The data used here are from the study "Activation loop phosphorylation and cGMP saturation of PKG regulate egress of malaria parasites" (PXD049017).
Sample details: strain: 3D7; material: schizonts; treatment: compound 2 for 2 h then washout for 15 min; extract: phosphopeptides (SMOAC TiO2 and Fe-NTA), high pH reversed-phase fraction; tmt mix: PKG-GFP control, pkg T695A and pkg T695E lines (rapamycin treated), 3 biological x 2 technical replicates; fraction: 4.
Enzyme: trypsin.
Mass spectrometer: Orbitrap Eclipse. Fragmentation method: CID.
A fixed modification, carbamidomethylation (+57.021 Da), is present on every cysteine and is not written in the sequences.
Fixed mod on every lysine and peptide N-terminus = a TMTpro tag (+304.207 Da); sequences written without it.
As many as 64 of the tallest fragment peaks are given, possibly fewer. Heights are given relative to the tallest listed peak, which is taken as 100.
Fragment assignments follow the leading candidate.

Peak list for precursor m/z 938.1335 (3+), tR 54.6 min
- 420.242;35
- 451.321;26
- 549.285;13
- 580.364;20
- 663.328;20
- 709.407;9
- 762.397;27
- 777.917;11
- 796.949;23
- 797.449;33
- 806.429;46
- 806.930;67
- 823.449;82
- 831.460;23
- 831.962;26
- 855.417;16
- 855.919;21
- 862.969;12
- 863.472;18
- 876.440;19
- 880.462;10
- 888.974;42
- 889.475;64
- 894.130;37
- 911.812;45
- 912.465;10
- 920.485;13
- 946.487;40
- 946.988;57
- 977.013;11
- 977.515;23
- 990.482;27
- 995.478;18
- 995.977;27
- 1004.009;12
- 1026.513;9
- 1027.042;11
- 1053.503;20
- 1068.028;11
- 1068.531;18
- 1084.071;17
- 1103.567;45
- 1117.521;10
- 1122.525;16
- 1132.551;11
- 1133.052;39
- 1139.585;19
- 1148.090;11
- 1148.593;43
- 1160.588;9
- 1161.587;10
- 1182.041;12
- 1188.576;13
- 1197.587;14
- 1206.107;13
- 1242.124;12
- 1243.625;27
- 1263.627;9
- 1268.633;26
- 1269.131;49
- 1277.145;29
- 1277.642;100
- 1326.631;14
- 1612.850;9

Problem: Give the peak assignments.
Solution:
y1+: 451.321
y2+: 580.364
y3+: 709.407
y4+: 823.449
y6+: 1053.503
y9++: 855.417
y14++: 1132.551
b1+: 420.242
b2+: 549.285
b3+: 663.328
b4+: 762.397
b5+: 876.440
b6+: 990.482
b7+: 1103.567
b8+: 1160.588
b9++: 796.949
b12++: 995.478
y4-NH3+: 806.429
y7-H3PO4+: 1122.525
y8-H3PO4++: 777.917
y10-H3PO4++: 862.969
y12-H3PO4++: 977.013
y15-H3PO4++: 1148.090
y15-NH3++: 1188.576
b10-H3PO4++: 831.460
b11-H3PO4++: 888.974
b12-H3PO4++: 946.487
b14-H3PO4++: 1068.028
b9++ iso1: 797.449
b10-H3PO4++ iso1: 831.962
y9++ iso1: 855.919
y10-H3PO4++ iso1: 863.472
b11-H3PO4++ iso1: 889.475
b12-H3PO4++ iso1: 946.988
y12-H3PO4++ iso1: 977.515
b12++ iso1: 995.977
b14-H3PO4++ iso1: 1068.531
b8+ iso1: 1161.587

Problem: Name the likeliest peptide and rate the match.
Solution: DENVNNIGKS[+79.9663]DDNEEK
Confidence: 99%
Next best: nothing close

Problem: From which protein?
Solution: peptidylprolyl isomerase (PF3D7_0812500, Q8IAW1), residues 116 to 131.

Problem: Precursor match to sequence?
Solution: We calculate m/z 938.1321, so the error is +1.5 ppm.

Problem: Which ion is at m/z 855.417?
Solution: Ion: y9++. m/z: 855.417. Corresponds to the last 9 residues (GKSDDNEEK), charge 2+.

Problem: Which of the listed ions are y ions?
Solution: y1, y2, y3, y4, y6, y9 and y14.